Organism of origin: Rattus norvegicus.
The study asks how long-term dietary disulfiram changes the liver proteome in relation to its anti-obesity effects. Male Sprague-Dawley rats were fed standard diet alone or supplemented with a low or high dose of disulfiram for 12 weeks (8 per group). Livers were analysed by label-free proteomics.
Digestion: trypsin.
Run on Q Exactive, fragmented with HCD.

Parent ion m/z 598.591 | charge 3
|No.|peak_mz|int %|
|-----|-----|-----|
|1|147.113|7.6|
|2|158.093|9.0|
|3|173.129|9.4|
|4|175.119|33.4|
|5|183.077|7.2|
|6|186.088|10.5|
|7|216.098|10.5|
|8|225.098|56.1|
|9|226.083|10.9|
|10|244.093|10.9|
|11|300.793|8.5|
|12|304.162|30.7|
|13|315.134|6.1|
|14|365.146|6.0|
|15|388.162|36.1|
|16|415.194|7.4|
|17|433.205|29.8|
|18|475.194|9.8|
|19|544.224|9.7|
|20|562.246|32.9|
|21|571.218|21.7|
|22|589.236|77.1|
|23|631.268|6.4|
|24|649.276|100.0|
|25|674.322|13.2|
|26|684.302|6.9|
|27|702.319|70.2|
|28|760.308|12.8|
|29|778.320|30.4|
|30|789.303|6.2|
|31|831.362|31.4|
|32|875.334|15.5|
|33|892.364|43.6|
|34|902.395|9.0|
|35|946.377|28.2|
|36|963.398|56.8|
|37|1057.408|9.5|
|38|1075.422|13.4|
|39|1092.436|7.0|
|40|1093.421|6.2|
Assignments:
y1 175.119
y2 304.162
y3 433.205
y4 562.246
y5 649.276
y6 778.320
y7 892.364
y8 963.398
y9 1092.436
b2 225.098
b3 388.162
b4 475.194
b5 589.236
b6 702.319
b7 831.362
b8 902.395
y1-NH3 158.093
y3-H2O 415.194
y5-H2O 631.268
y6-H2O 760.308
y7-NH3 875.334
y8-NH3 946.377
y9-NH3 1075.422
a6 674.322
int. AN 186.088
int. NE-CO 216.098
int. NE-H2O 226.083
int. NE 244.093
int. YSN 365.146
Best hit: SHYSNIEANESEEER - very high, 99%
Intensity explained: 89%
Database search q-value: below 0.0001
Observed mass: 1792.751 Da